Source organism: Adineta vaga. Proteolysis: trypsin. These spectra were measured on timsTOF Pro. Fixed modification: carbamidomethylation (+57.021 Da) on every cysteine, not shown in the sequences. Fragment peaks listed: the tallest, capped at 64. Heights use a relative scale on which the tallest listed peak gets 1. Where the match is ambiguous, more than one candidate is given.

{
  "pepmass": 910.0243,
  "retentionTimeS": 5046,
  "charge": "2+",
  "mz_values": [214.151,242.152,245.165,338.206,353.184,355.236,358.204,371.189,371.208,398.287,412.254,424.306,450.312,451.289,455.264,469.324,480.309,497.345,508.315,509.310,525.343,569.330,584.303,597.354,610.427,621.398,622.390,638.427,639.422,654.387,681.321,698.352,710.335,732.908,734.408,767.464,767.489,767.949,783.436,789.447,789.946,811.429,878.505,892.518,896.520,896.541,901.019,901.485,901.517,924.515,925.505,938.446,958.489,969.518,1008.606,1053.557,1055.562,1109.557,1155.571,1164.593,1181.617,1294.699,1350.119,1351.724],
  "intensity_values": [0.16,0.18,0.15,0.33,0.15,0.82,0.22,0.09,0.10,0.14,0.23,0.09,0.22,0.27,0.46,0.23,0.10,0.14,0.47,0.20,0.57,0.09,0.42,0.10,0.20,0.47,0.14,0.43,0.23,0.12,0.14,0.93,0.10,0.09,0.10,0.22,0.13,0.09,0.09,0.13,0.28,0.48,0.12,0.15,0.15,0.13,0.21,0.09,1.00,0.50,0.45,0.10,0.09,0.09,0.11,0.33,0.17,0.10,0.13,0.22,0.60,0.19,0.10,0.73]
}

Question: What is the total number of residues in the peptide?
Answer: 16 amino acid residues.

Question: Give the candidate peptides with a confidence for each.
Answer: {"QILLGIQELLNEPNPK": "99%"}

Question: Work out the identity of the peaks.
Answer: 358.204 [y3] | 455.264 [y4] | 584.303 [y5] | 698.352 [y6] | 811.429 [y7] | 924.515 [y8] | 1053.557 [y9] | 1181.617 [y10] | 1294.699 [y11] | 1351.724 [y12] | 732.908 [y13^2] | 789.447 [y14^2] | 242.152 [b2] | 355.236 [b3] | 525.343 [b5] | 638.427 [b6] | 1008.606 [b9] | 681.321 [y6-NH3] | 1164.593 [y10-NH3] | 338.206 [b3-NH3] | 450.312 [b4-H2O] | 451.289 [b4-NH3] | 508.315 [b5-NH3] | 621.398 [b6-NH3] | 878.505 [b8-NH3] | 214.151 [a2] | 497.345 [a5] | 610.427 [a6] | 901.019 [p-H2O^2] | 901.517 [p-NH3^2] | 412.254 [int. LGIQ]

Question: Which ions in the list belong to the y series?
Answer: y3, y4, y5, y6, y7, y8, y9, y10, y11, y12, y13 and y14.

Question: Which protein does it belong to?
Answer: UBC core domain-containing protein (EDS130_LOCUS29209, A0A815BT20, Adineta ricciae), residues 111 to 126; the same sequence is also encoded elsewhere (other genes: 3).